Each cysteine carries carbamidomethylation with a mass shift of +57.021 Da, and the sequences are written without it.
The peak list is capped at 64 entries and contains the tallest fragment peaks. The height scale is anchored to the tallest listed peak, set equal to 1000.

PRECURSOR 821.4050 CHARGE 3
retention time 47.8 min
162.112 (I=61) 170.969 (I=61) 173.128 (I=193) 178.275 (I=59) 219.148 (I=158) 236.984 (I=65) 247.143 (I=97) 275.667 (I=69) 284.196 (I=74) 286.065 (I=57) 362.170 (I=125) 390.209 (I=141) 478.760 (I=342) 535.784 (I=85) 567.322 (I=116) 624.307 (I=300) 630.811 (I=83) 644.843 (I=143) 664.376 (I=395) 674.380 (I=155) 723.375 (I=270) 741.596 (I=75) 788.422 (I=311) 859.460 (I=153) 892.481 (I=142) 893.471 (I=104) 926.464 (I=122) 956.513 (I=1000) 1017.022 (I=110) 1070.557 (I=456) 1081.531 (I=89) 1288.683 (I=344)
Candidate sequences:
1. AVSALHEAFGLGGDDEAVVYAGTGR: 0.60
2. anything else: 0.40
Peak identities: 624.31 = y6, 723.38 = y7, 390.21 = y4, 926.46 = b9, 893.47 = y9
Apparently also in the isolation window: IGLAPALDEVPPPTPR (2+, m/z 821.96): 284.20 = b3, 567.32 = y5, 664.38 = y6, 892.48 = y8, 1288.68 = y12

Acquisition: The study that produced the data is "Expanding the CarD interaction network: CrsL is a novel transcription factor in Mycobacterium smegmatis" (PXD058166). This sample is of Mycolicibacterium smegmatis origin. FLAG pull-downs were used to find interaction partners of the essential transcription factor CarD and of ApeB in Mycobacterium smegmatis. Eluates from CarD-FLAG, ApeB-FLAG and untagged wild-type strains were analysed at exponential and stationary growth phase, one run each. Sample details: material: cells; genotype: wild type (untagged); time: stationary phase (24 h); medium: Middlebrook 7H9 with 0.2% glycerol and 0.05% Tween 80; extract: anti-FLAG immunoprecipitation eluate. The protease used was trypsin. These are HCD spectra acquired on Orbitrap Fusion Lumos.